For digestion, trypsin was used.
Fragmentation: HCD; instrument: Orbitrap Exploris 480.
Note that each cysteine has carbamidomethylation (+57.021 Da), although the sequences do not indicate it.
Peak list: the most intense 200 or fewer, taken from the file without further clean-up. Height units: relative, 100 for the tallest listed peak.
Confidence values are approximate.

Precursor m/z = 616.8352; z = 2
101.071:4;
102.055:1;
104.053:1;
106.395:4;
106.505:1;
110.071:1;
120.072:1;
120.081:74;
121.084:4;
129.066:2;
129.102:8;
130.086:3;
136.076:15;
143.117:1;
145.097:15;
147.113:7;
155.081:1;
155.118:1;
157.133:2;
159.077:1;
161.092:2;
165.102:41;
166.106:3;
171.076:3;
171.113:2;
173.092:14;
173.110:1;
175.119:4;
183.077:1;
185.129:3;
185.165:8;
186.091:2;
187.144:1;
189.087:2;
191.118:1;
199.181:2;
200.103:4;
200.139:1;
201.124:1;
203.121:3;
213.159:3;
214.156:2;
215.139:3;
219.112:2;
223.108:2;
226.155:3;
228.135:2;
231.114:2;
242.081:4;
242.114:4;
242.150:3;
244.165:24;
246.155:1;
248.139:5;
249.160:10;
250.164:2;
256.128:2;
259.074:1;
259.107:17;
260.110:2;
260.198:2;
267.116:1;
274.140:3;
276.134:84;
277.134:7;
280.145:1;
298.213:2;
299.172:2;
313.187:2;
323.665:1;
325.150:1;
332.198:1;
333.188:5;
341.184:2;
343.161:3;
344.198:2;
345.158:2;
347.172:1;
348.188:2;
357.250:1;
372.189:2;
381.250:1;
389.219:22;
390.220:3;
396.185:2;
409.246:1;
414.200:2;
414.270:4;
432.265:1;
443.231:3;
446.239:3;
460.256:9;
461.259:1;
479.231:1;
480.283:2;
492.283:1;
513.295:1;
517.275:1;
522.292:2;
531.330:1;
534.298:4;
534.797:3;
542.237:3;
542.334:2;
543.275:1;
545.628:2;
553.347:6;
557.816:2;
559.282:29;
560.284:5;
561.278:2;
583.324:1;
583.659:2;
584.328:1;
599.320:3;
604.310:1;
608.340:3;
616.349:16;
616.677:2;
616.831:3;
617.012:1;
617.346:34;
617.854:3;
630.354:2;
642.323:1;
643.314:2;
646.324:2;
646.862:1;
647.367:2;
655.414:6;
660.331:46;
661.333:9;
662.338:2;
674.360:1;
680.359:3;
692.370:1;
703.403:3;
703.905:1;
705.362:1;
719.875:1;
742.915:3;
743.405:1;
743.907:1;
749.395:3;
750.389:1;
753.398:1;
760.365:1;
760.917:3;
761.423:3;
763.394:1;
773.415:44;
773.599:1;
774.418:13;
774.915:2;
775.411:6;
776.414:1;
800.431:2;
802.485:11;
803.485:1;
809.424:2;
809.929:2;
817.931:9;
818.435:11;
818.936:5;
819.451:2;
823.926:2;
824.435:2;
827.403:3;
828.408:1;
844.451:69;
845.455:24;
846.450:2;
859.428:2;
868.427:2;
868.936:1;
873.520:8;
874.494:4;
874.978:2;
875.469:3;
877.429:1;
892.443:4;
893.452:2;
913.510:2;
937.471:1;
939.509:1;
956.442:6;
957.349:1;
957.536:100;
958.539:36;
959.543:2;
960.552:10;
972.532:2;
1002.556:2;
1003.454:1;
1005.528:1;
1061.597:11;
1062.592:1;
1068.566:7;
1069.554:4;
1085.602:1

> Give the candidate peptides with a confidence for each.
* FQLAITPEGTR: 99%

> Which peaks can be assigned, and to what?
101.071 imm. Q, 102.055 imm. E, 120.081 imm. F, 121.084 imm. F 13C, 157.133 int LA-CO, 159.077 int GT, 175.119 y1, 185.129 int LA, 187.144 int IT-CO, 214.156 int QL-CO, 215.139 int IT, 242.150 int QL, 248.139 a2, 259.107 b2-NH3, 260.110 b2-NH3 13C, 276.134 b2, 280.145 y5++, 298.213 int LAI, 313.187 int QLA, 333.188 y3, 372.189 b3-NH3, 389.219 b3, 390.220 b3 13C, 443.231 b4-NH3, 460.256 b4, 461.259 b4 13C, 534.298 y10-H2O++, 534.797 y10-H2O++ 13C, 559.282 y5, 560.284 y5 13C, 616.831 parent++, 642.323 y6-H2O, 660.331 y6, 661.333 y6 13C, 662.338 y6 13C2, 773.415 y7, 774.418 y7 13C, 844.451 y8, 845.455 y8 13C, 957.536 y9, 958.539 y9 13C, 959.543 y9 13C2, 1068.566 y10-NH3, 1085.602 y10
Probable second peptide in the scan: TATSAFLQGIPK (2+), giving 147.113 y1, 173.092 b2, 244.165 y2, 274.140 b3, 357.250 y3, 414.270 y4, 542.334 y5, 655.414 y6, 802.485 y7, 873.520 y8, 960.552 y9, 1061.597 y10